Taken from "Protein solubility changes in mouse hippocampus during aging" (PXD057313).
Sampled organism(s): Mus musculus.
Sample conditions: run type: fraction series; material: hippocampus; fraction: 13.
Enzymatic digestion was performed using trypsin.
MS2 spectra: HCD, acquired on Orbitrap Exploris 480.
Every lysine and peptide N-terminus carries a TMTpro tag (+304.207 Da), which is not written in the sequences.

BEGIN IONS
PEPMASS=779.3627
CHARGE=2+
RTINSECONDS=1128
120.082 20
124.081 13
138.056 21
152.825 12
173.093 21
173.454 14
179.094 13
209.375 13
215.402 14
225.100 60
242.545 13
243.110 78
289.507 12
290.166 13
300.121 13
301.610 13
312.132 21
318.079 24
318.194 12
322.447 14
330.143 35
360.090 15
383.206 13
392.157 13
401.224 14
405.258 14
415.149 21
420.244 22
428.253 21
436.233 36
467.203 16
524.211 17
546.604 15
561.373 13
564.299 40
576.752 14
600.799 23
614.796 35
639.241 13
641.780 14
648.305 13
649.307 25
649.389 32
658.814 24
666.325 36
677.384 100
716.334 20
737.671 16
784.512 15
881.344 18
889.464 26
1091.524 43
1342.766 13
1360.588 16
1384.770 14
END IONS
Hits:
* DSGIPDSDHSHS	99%
Calculated monoisotopic mass: 1556.7028 Da; Explained intensity: 49%; Protein: Leucine-rich repeat transmembrane protein FLRT3 (Flrt3, Q8BGT1); Position in protein: 638-649; Neutral mass: 1556.711 Da; Residues whose order the peaks leave open: S2-G3, P5-D6, S7-D8, H11-S12
Peak identities: 225.100 -> y2-18 | 243.110 -> y2 | 300.121 -> int. PDS | 312.132 -> y3-18 | 330.143 -> y3 | 415.149 -> int. PDSD | 420.244 -> b1 | 467.203 -> y4 | 564.299 -> b3 | 614.796 -> b9^2+ | 639.241 -> int. PDSDHS | 649.307 -> b10-18^2+ | 649.389 -> a4 | 677.384 -> b4 | 881.344 -> y8 | 889.464 -> b6 | 1091.524 -> b8